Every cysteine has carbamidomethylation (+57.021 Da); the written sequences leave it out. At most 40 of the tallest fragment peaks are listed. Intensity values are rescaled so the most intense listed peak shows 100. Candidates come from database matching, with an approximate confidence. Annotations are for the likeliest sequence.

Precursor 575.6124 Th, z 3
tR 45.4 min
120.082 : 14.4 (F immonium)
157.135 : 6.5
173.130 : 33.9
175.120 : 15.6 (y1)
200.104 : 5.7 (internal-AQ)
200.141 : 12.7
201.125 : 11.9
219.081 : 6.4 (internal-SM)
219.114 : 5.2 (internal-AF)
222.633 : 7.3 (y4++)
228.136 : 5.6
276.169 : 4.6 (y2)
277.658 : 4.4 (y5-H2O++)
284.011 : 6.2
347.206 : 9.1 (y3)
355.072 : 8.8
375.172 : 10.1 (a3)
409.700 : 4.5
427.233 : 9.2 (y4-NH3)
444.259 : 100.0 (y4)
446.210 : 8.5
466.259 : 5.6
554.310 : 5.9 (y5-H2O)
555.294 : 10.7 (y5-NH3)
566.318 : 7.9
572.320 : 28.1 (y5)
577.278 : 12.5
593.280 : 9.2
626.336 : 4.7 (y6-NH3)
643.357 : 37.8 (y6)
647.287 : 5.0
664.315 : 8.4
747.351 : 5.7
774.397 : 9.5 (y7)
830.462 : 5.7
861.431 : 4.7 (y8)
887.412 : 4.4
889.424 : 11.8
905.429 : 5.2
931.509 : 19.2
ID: (carb)-N(deam)LMAFATASMAQPATR (confidence 0.99)
Mods: carbamylation on the N-terminus and deamidation on N1
Elemental formula: C72H117N21O24S2
Calculated monoisotopic mass: 1723.8022 Da
Bonds covered: 8 of 15
From protein: Ribonuclease P protein subunit p25 (RPP25, Q9BUL9)
Position in protein: 48-63

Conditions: The sample was obtained from Homo sapiens. Digestion enzyme: trypsin. The fragments were produced by HCD.